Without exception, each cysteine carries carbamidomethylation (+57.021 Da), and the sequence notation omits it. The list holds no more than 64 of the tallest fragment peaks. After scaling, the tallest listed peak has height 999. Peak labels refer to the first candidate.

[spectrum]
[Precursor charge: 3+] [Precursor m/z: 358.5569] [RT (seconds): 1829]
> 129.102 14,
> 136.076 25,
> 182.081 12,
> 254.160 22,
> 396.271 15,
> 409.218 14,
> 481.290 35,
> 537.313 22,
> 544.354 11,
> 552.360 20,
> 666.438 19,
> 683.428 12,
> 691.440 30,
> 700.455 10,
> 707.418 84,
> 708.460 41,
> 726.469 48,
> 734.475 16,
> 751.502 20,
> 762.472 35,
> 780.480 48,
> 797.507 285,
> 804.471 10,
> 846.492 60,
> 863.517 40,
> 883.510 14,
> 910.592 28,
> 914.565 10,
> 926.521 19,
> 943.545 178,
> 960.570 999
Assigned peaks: 136.076: imm(Y) | 182.081: y1 | 254.160: int(PR) | 409.218: y3 | 537.313: y4 | 552.360: int(PRGLK) | 707.418: y6 | 708.460: int(PRGLKR) | 846.492: y7-17 | 863.517: y7 | 943.545: y8-17 | 960.570: y8
ID: LPRGLKRAY (confidence 99%)
Mods: none
Elemental formula: C49H84N16O11
Precursor mass error: -1.6 ppm
Intensity explained: 69%
Cleavages seen: 6 of 8
Protein: F-box/LRR-repeat protein 6 (FBXL6, Q8N531)
Precursor neutral mass: 1072.649 Da
Order not shown by the fragments: G4-L5, R7-A8

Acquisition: The sample: organism: Homo sapiens infected with Mycobacterium bovis BCG; strain: THP-1; material: macrophage-like cells (PMA-differentiated); treatment: infection with BCG-GFP; extract: HLA class I-bound peptides (W6/32 immunoprecipitation); fraction: pooled even HPLC fractions. The peptides were measured without protease digestion. Measured on Orbitrap Fusion Lumos.